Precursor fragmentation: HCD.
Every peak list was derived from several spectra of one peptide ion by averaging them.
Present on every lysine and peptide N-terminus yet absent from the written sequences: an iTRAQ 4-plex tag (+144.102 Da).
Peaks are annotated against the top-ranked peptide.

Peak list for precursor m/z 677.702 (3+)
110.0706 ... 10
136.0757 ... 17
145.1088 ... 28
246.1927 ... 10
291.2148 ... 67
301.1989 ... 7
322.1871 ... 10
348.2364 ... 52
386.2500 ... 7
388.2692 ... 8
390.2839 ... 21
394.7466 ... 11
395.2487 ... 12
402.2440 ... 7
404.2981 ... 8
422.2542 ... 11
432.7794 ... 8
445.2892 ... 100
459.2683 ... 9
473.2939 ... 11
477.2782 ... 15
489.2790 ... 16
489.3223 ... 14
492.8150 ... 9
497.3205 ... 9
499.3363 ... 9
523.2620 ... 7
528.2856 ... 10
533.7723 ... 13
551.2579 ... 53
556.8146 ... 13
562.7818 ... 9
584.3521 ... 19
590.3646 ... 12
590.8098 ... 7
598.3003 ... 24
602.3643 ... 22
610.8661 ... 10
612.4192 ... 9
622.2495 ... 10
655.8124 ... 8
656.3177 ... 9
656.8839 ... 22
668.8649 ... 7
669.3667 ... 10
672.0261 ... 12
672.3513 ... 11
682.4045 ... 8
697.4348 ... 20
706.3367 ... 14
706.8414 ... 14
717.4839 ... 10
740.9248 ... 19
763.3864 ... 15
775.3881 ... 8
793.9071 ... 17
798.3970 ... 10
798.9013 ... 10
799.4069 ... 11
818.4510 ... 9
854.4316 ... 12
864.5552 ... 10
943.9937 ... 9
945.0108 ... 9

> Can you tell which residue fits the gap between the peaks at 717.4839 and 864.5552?
Observed difference: 147.0713. Matching residue: phenylalanine (F). Residue mass: 147.0684.

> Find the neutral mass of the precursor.
2030.084 Da, found by subtracting 1.00728 from the m/z and multiplying the difference by 3.

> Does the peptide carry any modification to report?
Modifications to report: none.

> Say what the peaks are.
136.0757 immonium Y, 145.1088 intact tag, 291.2148 y1, 348.2364 y2, 432.7794 y5++, 445.2892 y3, 489.3223 y6++, 523.2620 a3, 551.2579 b3, 610.8661 y8++, 672.0261 parent-NH3+++, 672.3513 parent-NH3+++ iso1, 717.4839 y4, 740.9248 y10++, 793.9071 b10++, 864.5552 y5

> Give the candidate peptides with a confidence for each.
#1 EYNPYNEIFKPGK, 99%

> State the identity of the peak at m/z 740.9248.
m/z 740.9248 is assigned as y10++, that is, the last 10 residues (PYNEIFKPGK), charge 2+.

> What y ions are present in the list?
y1, y2, y3, y4, y5, y6, y8 and y10.

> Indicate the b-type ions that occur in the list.
b3 and b10.